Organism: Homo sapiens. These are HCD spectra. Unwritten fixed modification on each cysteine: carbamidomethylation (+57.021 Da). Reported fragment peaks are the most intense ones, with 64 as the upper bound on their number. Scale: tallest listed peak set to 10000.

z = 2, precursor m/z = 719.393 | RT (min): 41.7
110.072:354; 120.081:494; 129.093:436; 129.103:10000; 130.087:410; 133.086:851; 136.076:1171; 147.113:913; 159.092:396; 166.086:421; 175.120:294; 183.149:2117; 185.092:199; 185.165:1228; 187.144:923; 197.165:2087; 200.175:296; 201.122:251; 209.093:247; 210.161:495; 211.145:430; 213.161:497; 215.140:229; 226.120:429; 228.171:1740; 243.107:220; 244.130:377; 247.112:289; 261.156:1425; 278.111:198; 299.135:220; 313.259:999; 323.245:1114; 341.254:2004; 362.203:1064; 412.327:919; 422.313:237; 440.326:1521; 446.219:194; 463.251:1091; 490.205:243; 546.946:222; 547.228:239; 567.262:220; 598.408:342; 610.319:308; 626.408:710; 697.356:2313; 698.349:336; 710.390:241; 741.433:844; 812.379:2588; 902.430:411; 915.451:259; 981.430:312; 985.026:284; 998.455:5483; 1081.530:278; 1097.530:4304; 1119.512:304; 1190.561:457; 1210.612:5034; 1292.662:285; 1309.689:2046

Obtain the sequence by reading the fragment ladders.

The precursor's neutral mass is 1436.771 Da, given m/z 719.393 and charge 2+.

y fragments, read from the C-terminus, starting with one water and one proton (19.018):
y1 147.113: +128.095 = K
y2 261.156: +114.043 = N
y3 362.203: +101.047 = T
y4 463.251: +101.048 = T
y5 610.319: +147.068 = F
y6 697.356: +87.037 = S
y7 812.379: +115.023 = D
y8 998.455: +186.076 = W
y9 1097.530: +99.075 = V
y10 1210.612: +113.082 = L/I
y11 1309.689: +99.077 = V
MH+ - last y ion: 128.09 = K

b series read N-terminus first; origin at a proton (1.007):
b2 228.171: +227.164 = a gap that fits K + V (order open)
b3 341.254: +113.083 = L/I
b4 440.326: +99.072 = V
b5 626.408: +186.082 = W
b6 741.433: +115.025 = D

For the matched peptide, KVIVWDSFTTNK, the calculated mass is 1436.766 Da. The masses do not tell L from I, so that choice is not read from the ladders.

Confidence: confident
Annotation:
147.113 y1
261.156 y2
362.203 y3
463.251 y4
610.319 y5
697.356 y6
812.379 y7
998.455 y8
1097.530 y9
1210.612 y10
1309.689 y11
228.171 b2
341.254 b3
440.326 b4
626.408 b5
741.433 b6
129.103 y1-H2O
130.087 y1-NH3
244.130 y2-NH3
446.219 y4-NH3
981.430 y8-NH3
1292.662 y11-NH3
210.161 b2-H2O
211.145 b2-NH3
323.245 b3-H2O
422.313 b4-H2O
200.175 a2
313.259 a3
412.327 a4
598.408 a5
710.390 precursor-H2O 2+
185.165 int. VI-CO
213.161 int. VI
120.081 imm F
159.092 imm W